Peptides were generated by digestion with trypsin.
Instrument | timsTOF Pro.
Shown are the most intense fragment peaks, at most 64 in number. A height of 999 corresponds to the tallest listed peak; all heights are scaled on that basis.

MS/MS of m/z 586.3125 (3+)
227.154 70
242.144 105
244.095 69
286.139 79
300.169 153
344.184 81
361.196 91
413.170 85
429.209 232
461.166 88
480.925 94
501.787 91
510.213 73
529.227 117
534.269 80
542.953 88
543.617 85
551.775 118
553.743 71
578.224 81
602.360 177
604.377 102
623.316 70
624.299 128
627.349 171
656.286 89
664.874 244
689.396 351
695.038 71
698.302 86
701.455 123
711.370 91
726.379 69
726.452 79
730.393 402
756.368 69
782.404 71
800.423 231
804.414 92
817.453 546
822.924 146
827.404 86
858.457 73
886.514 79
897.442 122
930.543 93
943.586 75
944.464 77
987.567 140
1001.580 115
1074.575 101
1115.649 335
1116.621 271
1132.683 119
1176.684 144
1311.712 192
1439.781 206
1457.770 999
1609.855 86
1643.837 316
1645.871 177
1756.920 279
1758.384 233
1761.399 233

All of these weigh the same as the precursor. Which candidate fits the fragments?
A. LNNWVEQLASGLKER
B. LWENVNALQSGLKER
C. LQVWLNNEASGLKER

B, LWENVNALQSGLKER.

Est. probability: 0.99
Explained peaks: y13 at 1457.770, y7 at 817.453, y6 at 689.396, y14 at 1643.837, y12^2 at 664.874, b3 at 429.209, y7-17 at 800.423, y13-18 at 1439.781, y12-17 at 1311.712, y5 at 602.360, b2 at 300.169, y9 at 1001.580, y8 at 930.543, b7 at 827.404, b6 at 756.368, int. EN at 244.095